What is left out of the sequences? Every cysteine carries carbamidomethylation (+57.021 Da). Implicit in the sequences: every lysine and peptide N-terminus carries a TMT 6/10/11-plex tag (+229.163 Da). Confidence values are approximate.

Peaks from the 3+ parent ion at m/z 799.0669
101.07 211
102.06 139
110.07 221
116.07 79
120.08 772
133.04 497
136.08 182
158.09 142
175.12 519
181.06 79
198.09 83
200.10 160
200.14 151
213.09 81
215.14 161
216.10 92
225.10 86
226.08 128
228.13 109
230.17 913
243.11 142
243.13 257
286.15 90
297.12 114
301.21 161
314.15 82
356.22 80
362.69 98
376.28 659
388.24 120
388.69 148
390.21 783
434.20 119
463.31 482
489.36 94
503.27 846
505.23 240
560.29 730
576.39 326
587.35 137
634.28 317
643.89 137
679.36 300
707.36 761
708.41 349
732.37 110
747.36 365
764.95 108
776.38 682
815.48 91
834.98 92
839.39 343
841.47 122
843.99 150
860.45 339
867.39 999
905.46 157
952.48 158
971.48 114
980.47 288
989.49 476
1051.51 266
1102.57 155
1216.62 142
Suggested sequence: ASDGFCIAQNIELIEDSQR
Conf.: 99%
Other possibilities: n/a
Mods: only the fixed ones; Chemical formula: C98[13C]4H164N27[15N]O36S; Share of listed intensity explained: 71%; Backbone bonds with an ion: 17 of 18; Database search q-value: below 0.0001; Residues the ladder does not order: S17-Q18
Peak identities: imm(Q) = 101.07, imm(E) = 102.06, imm(F) = 120.08, imm(C(cam)) = 133.04, y1-NH3+ = 158.09, y1+ = 175.12, internal SQ-H2O = 198.09, internal AQ = 200.10, internal NI-CO = 200.14, internal IE-CO = 215.14, internal SQ = 216.10, internal NI = 228.13, tag ion = 230.17, internal QN = 243.11, internal IE = 243.13, y2-NH3+ = 286.15, b1+ = 301.21, internal AQN = 314.15, internal IEL = 356.22, b2+ = 388.24, y3+ = 390.21, b3+ = 503.27, y4+ = 505.23, b4+ = 560.29, y5+ = 634.28, a5+ = 679.36, b5+ = 707.36, y6+ = 747.36, a6+ = 839.39, y7+ = 860.45, b6+ = 867.39, a7+ = 952.48, y8-H2O+ = 971.48, b7+ = 980.47, y8+ = 989.49, b8+ = 1051.51, y9+ = 1102.57, y10+ = 1216.62

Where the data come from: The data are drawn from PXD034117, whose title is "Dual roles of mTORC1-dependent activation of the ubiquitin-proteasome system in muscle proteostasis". The origin of the sample is Mus musculus. Proteins were subjected to digestion with trypsin. The mass spectrometer used for acquisition was Q Exactive HF.